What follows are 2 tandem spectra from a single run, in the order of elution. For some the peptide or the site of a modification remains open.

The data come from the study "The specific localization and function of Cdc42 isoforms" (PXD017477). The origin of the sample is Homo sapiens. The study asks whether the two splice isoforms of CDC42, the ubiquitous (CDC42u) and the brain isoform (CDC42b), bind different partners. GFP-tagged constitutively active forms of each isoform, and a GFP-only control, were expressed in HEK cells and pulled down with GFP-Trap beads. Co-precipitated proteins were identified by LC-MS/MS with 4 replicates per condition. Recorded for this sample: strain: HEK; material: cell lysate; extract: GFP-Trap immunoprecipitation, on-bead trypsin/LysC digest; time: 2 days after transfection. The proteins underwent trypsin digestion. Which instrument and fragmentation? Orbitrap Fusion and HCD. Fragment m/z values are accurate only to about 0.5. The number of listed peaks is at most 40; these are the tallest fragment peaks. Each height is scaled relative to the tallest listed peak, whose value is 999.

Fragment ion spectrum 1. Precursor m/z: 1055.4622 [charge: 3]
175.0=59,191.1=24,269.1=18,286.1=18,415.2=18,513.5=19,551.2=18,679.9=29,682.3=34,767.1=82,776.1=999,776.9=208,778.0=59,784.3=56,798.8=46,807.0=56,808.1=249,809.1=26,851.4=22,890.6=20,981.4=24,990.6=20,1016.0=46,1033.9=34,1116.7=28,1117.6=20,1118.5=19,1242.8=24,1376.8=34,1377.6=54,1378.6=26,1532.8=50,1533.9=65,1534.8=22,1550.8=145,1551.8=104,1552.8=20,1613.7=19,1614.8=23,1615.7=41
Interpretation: no peptide assigned

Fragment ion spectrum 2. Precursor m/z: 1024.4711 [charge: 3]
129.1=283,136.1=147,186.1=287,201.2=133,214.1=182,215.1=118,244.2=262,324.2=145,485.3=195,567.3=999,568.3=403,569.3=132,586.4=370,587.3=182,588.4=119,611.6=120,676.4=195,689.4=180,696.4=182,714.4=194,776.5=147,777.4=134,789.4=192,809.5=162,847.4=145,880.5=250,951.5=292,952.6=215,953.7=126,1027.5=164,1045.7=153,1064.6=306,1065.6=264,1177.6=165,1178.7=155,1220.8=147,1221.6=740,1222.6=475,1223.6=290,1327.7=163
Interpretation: none found